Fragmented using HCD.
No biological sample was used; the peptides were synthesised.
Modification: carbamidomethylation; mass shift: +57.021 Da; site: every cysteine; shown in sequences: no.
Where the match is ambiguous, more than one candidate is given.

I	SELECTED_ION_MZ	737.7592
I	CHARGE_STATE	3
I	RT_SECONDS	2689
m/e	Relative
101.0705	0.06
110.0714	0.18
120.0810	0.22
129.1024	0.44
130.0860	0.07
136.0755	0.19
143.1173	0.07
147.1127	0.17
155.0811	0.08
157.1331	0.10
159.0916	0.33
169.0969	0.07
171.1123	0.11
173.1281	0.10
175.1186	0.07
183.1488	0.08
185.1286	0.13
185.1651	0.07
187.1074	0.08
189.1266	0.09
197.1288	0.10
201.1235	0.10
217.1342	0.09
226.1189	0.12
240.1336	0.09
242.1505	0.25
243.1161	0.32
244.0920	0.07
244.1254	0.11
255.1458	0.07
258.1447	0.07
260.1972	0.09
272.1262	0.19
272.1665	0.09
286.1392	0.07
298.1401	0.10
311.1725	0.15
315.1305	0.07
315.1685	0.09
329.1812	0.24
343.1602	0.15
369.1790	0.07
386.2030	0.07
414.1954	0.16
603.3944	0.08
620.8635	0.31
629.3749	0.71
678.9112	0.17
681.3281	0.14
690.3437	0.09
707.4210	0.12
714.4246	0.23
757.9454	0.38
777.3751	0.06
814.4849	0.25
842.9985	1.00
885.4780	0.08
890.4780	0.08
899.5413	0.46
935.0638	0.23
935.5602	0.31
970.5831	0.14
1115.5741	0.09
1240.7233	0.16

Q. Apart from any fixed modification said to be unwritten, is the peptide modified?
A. None.

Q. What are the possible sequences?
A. GDVAALGLSAVPPTRVPGPLAPR
Chance of being right: 99%
Runners-up: none close

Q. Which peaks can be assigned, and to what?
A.
175.1186	y1
272.1665	y2
707.4210	y7
629.3749	y12^2
678.9112	y13^2
714.4246	y14^2
757.9454	y15^2
814.4849	y16^2
842.9985	y17^2
899.5413	y18^2
935.0638	y19^2
970.5831	y20^2
272.1262	b3
343.1602	b4
414.1954	b5
255.1458	y2-17
1240.7233	y12-17
620.8635	y12-17^2
244.1254	a3
315.1685	a4
386.2030	a5
143.1173	int VA-28
155.0811	int PG
157.1331	int AL-28
169.0969	int AP
171.1123	int VA
173.1281	int LS-28
185.1286	int AL
197.1288	int VP
201.1235	int LS
240.1336	int GLS-18
242.1505	int VAA
258.1447	int GLS
286.1392	int DVA
329.1812	int GLSA
935.5602	y19^2 isotope

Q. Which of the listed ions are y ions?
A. y1, y2, y7, y12, y13, y14, y15, y16, y17, y18, y19 and y20.